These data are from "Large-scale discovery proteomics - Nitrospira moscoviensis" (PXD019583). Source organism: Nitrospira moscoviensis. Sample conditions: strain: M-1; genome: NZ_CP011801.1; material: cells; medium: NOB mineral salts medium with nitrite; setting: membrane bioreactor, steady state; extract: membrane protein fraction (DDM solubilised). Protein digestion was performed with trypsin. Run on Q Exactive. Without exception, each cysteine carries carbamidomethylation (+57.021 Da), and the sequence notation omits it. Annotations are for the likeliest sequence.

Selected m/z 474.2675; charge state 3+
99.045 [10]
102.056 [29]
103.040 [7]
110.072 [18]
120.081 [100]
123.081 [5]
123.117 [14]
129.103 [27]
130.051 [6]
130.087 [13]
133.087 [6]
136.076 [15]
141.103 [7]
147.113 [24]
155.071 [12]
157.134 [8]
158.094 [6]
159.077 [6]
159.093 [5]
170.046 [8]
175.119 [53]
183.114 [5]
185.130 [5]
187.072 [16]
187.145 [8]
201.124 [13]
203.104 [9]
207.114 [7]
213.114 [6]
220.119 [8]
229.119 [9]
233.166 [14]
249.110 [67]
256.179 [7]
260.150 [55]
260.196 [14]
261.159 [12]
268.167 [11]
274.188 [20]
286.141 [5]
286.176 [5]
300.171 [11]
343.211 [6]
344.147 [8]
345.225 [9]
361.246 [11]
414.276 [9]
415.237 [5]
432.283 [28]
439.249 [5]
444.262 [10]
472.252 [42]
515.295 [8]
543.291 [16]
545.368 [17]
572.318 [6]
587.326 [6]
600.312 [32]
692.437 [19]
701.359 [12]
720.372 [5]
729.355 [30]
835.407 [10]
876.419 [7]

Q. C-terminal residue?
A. Lysine, i.e. K.

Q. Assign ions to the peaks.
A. 147.113 [y1 +K]; 260.196 [y2 +I]; 361.246 [y3 +T]; 432.283 [y4 +A]; 545.368 [y5 +L]; 692.437 [y6 +F]; 256.179 [b2 +RV]; 343.211 [b3 +S]; 472.252 [b4 +E]; 543.291 [b5 +A]; 600.312 [b6 +G]; 729.355 [b7 +E]; 876.419 [b8 +F]; 129.103 [y1-H2O]; 130.087 [y1-NH3]; 414.276 [y4-H2O]; 515.295 [a5]; 572.318 [a6]; 701.359 [a7]; 268.167 [int(LAT-H2O)]; 286.176 [int(LAT)]; 102.056 [Imm-E]; 120.081 [Imm-F]

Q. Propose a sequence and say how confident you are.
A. RVSEAGEFLATIK [99%]

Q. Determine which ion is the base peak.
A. The ion observed at m/z 120.081 is Imm-F. It represents the immonium ion of phenylalanine.